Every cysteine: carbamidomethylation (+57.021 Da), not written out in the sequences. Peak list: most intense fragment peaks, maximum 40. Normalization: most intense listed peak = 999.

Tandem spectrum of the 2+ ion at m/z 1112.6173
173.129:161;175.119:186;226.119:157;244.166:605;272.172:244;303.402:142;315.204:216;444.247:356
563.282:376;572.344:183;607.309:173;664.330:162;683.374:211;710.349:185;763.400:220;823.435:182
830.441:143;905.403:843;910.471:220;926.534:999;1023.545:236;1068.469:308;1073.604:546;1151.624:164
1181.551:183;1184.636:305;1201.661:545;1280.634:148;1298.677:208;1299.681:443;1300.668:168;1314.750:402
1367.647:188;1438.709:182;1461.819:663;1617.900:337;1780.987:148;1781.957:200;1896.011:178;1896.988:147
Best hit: SIKDYGVFIQFPSGLSGLAPK [90%]
PTMs: none | Molecular formula: C105H162N24O29 | Theoretical neutral mass: 2223.1940 Da | Explained intensity: 60% | Cleavages seen: 12 of 20 | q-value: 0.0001 | Precursor neutral mass: 2223.220 Da
Fragment matches:
926.534,y10
1461.819,y14
244.166,y2
1073.604,y11
1201.661,y12
1314.750,y13
444.247,b4
1617.900,y16
1184.636,y12-NH3
1023.545,b9
763.400,b7
910.471,b8
315.204,y3
1298.677,b11
572.344,y6
1896.011,y18
607.309,b5
1151.624,b10
664.330,b6
173.129,a2
1780.987,y17

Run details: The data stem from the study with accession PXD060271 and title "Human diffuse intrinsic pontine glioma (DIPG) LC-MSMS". This sample is of Homo sapiens origin. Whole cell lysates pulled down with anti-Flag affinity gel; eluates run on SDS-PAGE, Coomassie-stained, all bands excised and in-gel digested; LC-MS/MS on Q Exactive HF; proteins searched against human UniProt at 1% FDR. Sample details: material: cells; extract: anti-Flag immunoprecipitation. Digestion protease: trypsin. Instrument = Q Exactive HF; fragmentation = HCD.